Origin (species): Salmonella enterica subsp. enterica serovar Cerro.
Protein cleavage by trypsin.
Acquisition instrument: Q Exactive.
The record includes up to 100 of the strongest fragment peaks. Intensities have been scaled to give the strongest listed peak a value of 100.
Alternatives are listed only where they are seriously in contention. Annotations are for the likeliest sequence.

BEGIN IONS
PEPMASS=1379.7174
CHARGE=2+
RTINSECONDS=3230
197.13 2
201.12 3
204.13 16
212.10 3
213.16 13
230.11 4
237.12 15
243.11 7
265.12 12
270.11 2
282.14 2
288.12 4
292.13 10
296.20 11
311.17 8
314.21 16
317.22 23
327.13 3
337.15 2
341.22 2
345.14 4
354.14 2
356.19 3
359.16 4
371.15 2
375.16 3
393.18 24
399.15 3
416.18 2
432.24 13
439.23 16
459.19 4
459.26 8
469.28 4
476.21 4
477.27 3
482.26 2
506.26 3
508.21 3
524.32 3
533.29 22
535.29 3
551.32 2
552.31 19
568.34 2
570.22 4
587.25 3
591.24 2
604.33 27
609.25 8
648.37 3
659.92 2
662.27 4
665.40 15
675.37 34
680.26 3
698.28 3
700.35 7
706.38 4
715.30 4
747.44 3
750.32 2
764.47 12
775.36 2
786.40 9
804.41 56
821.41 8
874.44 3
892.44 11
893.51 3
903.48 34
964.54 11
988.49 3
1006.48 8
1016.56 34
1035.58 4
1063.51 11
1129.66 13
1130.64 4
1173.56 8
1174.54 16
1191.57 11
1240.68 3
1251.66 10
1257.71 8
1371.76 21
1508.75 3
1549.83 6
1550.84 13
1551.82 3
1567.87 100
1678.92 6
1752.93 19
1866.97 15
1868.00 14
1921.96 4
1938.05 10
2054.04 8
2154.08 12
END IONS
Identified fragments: int. PV 197.13 | int. VT 201.12 | y2 204.13 | int. QT-H2O 212.10 | b2 213.16 | int. QT 230.11 | int. TY-CO 237.12 | int. NQ 243.11 | int. TY 265.12 | int. TDA-H2O 270.11 | int. TDA 288.12 | int. YQ 292.13 | b3-H2O 296.20 | int. PVN 311.17 | b3 314.21 | y3 317.22 | int. QTD-H2O 327.13 | int. QTD 345.14 | int. NQI 356.19 | int. AATD 359.16 | int. TYQ-H2O 375.16 | int. TYQ 393.18 | int. QTDA 416.18 | y4 432.24 | int. QPVN 439.23 | b4-H2O 459.26 | b4 477.27 | int. YQTD 508.21 | y5 533.29 | int. PVNQI 552.31 | y6 604.33 | int. PVNQIL 665.40 | y7 675.37 | b6 706.38 | y8-H2O 786.40 | y8 804.41 | b7 821.41 | b8-H2O 874.44 | b8 892.44 | y9 903.48 | b9 1006.48 | y10 1016.56 | b10 1063.51 | y11 1129.66 | b11-H2O 1173.56 | b11-NH3 1174.54 | b11 1191.57 | y12-NH3 1240.68 | y12 1257.71 | y13 1371.76 | y15-NH3 1550.84 | y15 1567.87 | y17 1752.93 | y18 1866.97
Peptide call: LVTYQTDANGQPVNQILVEAATDIGK, probability 0.99
Mods: none | Molecular formula: C120H196N32O42 | Bond coverage: 21 of 25 | Residues whose order the peaks leave open: L1-V2, Q5-T6, P12-V13, G25-K26